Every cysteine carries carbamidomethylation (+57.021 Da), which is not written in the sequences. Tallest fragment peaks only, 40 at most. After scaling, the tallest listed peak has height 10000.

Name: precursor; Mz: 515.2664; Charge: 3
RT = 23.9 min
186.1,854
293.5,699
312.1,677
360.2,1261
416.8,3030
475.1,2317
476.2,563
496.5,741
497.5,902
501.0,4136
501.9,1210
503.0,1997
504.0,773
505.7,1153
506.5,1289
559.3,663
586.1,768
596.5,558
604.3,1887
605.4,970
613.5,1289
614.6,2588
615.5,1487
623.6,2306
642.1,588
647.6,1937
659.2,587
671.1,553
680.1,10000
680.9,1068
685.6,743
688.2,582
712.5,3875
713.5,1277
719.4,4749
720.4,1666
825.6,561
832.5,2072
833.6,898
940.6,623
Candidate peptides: {"GKIQDAVLN[Deamidated]EYHR": 0.98}
Mods: deamidation on N9; Calculated mass: 1542.7791 Da; Share of listed intensity explained: 69%; Cleavages seen: 10 of 12; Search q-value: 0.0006; Measured neutral mass: 1542.777 Da; Order not shown by the fragments: D5-A6, Y11-H12
Ions assigned:
186.1,854 "b2"
293.5,699 "?"
312.1,677 "?"
360.2,1261 "y5^2"
416.8,3030 "y6^2"
475.1,2317 "y3"
476.2,563 "y3+i"
496.5,741 "y12^3"
497.5,902 "?"
501.0,4136 "?"
501.9,1210 "?"
503.0,1997 "?"
504.0,773 "?"
505.7,1153 "?"
506.5,1289 "?"
559.3,663 "y9^2"
586.1,768 "?"
596.5,558 "?"
604.3,1887 "y4"
605.4,970 "y4+i"
613.5,1289 "b6"
614.6,2588 "y10-H2O^2"
615.5,1487 "?"
623.6,2306 "y10^2"
642.1,588 "?"
647.6,1937 "?"
659.2,587 "?"
671.1,553 "y11-H2O^2"
680.1,10000 "y11^2"
680.9,1068 "?"
685.6,743 "b12^2"
688.2,582 "?"
712.5,3875 "b7"
713.5,1277 "b7+i"
719.4,4749 "y5"
720.4,1666 "y5+i"
825.6,561 "b8"
832.5,2072 "y6"
833.6,898 "y6+i"
940.6,623 "b9"

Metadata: Biological source: Bacillus subtilis subsp. subtilis str. 168. Sample conditions: strain: 168 trp+; material: cells (intracellular proteins); extract: Arg-C digest; method: LTQ Orbitrap Elite, CID. Fragmented using CID. Fragments were measured at unit resolution, so match them within 0.5 m/z.